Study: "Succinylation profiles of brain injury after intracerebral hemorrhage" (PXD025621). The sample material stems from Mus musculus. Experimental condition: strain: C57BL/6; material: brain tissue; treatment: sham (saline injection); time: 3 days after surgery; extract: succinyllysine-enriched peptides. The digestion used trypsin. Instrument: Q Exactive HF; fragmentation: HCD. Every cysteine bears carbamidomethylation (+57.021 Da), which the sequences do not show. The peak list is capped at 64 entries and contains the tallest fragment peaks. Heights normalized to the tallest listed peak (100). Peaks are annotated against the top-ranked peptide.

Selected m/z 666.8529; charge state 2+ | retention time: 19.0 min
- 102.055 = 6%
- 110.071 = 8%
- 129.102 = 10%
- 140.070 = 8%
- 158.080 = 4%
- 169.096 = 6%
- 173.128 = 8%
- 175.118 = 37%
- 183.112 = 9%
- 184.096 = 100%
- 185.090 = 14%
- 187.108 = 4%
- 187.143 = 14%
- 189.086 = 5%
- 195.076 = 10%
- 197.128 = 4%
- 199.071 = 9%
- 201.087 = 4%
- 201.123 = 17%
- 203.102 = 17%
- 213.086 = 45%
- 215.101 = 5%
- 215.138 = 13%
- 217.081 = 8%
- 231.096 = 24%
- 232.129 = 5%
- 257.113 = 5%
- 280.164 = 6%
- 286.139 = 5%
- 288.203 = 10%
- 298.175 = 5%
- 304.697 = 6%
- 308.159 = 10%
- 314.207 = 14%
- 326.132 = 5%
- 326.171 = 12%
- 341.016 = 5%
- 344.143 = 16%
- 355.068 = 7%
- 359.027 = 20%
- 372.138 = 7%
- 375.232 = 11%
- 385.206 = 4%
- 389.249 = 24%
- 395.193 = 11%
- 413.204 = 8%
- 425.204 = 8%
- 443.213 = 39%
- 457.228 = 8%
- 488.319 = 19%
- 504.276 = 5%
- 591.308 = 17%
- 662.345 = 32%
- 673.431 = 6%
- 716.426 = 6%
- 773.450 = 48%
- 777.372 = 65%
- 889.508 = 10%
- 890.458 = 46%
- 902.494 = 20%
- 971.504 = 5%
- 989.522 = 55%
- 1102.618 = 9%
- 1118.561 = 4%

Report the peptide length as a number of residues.
Length: 11 residues.

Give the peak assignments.
102.055 (a1) | 175.118 (y1) | 203.102 (a2) | 213.086 (b2-H2O) | 231.096 (b2) | 288.203 (y2) | 314.207 (internal VTL) | 326.171 (b3-H2O) | 385.206 (internal GK(+100.02)V) | 389.249 (y3) | 413.204 (b4-H2O) | 488.319 (y4) | 716.426 (y5) | 773.450 (y6) | 902.494 (y7) | 971.504 (y8-H2O) | 989.522 (y8) | 1102.618 (y9)

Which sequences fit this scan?
ETISEGK(+100.02)VTLR
Assignment confidence: high, 99%
Next best: none found

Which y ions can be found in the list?
y1, y2, y3, y4, y5, y6, y7, y8 and y9.

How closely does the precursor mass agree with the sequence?
theoretical_mz=666.8539; error=-1.5 ppm.

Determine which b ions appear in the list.
b2.